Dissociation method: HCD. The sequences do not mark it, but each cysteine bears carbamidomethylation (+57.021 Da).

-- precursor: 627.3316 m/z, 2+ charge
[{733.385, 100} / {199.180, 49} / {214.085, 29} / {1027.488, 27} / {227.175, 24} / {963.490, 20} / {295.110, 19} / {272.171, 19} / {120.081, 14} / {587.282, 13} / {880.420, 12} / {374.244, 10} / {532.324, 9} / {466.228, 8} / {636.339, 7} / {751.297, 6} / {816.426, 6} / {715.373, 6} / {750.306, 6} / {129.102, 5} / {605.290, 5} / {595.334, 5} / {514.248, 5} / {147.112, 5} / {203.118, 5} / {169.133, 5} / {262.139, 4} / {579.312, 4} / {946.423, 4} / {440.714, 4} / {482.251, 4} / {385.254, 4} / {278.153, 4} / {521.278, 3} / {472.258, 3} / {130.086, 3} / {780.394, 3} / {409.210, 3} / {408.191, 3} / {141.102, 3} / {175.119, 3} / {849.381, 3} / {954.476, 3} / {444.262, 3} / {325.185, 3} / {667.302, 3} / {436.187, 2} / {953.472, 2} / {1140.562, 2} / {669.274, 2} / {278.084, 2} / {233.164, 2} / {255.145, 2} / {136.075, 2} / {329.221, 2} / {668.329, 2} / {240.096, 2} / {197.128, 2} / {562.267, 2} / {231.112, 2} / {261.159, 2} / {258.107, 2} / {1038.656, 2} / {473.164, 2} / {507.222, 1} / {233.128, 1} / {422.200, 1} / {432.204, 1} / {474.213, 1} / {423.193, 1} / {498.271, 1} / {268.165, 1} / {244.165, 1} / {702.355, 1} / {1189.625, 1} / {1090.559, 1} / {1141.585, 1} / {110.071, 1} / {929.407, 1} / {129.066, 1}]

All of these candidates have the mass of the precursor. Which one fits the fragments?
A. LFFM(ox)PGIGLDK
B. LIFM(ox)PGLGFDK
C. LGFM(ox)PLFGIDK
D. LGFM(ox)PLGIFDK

B fits best.

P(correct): 99%
Assigned peaks: 147.112 = y1 | 262.139 = y2 | 409.210 = y3 | 466.228 = y4 | 579.312 = y5 | 636.339 = y6 | 733.385 = y7 | 880.420 = y8 | 440.714 = y8 2+ | 1027.488 = y9 | 514.248 = y9 2+ | 1140.562 = y10 | 227.175 = b2 | 374.244 = b3 | 521.278 = b4 | 129.102 = y1-H2O | 130.086 = y1-NH3 | 715.373 = y7-H2O | 816.426 = y8-CH4SO | 432.204 = y8-NH3 2+ | 963.490 = y9-CH4SO | 482.251 = y9-CH4SO 2+ | 199.180 = a2 | 595.334 = prec-CH4SO 2+ | 233.164 = internal-IF-CO | 261.159 = internal-IF | 268.165 = internal-PGL | 295.110 = internal-FM(ox) | 325.185 = internal-PGLG | 408.191 = internal-IFM(ox) | 587.282 = internal-PGLGFD | 120.081 = immonium F